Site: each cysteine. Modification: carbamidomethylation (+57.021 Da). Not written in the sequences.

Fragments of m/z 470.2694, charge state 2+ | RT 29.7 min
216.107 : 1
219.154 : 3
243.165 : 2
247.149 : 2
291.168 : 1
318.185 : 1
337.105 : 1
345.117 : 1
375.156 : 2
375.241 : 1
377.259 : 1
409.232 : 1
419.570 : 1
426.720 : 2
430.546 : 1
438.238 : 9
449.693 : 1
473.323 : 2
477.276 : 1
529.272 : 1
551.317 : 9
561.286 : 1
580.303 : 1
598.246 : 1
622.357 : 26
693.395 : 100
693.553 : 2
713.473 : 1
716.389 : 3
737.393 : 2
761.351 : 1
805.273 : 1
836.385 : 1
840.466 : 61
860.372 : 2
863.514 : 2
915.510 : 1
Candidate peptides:
1. VFAALFGSK: high, 99%
Modifications: none
Formula: C46H70N10O11
Mass error: +1.8 ppm
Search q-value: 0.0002
Order not shown by the fragments: G7-K9
Annotation:
y3: 291.168
y4: 438.238
y5: 551.317
y6: 622.357
y7: 693.395
y8: 840.466
b2: 247.149
b3: 318.185
a2: 219.154

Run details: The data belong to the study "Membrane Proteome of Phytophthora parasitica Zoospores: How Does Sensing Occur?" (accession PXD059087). Sample: Phytophthora nicotianae. Sample conditions: material: zoospore flagella membrane fraction; time: zoospore stage; medium: V8 liquid medium, then 2% water agar for 7 days, zoospores released in water; extract: membrane-enriched (Mem-PER), SDS-PAGE gel band in-gel tryptic digest. For digestion, trypsin was used. Data acquired on timsTOF Pro.